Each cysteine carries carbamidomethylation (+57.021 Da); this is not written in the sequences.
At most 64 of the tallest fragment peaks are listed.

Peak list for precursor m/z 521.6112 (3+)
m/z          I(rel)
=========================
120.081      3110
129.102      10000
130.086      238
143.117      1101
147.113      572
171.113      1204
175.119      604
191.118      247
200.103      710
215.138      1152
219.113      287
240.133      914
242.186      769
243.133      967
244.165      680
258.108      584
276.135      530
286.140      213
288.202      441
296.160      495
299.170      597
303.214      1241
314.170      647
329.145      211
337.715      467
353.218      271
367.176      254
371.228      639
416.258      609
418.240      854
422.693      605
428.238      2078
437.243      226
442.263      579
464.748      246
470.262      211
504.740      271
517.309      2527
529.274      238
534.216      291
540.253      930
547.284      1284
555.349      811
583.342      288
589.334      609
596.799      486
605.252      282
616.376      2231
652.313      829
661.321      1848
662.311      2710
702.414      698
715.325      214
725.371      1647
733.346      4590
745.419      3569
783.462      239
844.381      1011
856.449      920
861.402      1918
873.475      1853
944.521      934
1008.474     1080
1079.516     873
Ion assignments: 120.081 imm(F), 129.102 y1-H2O, 130.086 y1-NH3, 147.113 y1, 191.118 internal-AF-CO, 200.103 internal-QA, 215.138 internal-EL-CO, 219.113 internal-AF, 242.186 b2, 243.133 internal-EL, 276.135 internal-FQ, 296.160 internal-ELA-H2O, 303.214 y2, 314.170 internal-ELA, 353.218 b3-H2O, 367.176 y6^2, 371.228 b3, 418.240 y3, 422.693 y7-NH3^2, 442.263 internal-KELA, 504.740 y8^2, 529.274 y4-H2O, 540.253 y9^2, 547.284 y4, 555.349 b5, 596.799 y10^2, 652.313 y11-H2O^2, 661.321 y11^2, 662.311 y5, 702.414 b6, 725.371 y12^2, 733.346 y6, 844.381 y7-NH3, 861.402 y7, 1008.474 y8, 1079.516 y9
Best hit: IKELAFQADEDRK
How sure: almost certain
Not ruled out: none
Chemical formula: C68H111N19O23; Monoisotopic mass: 1561.8100 Da; Precursor mass error: +1.1 ppm; Intensity explained: 65%; Cleavages seen: 12 of 12; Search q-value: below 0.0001; Neutral mass: 1561.812 Da; Residues whose order the peaks leave open: none
Probably mixed in: VAQEVTQLR (2+, m/z 522.30): 171.113 b2, 175.119 y1, 288.202 y2, 299.170 b3, 416.258 y3, 517.309 y4, 616.376 y5, 745.419 y6, 873.475 y7

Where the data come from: Biological source: Nasonia vitripennis. Cleaved with trypsin. Note that the instrument was Q Exactive HF.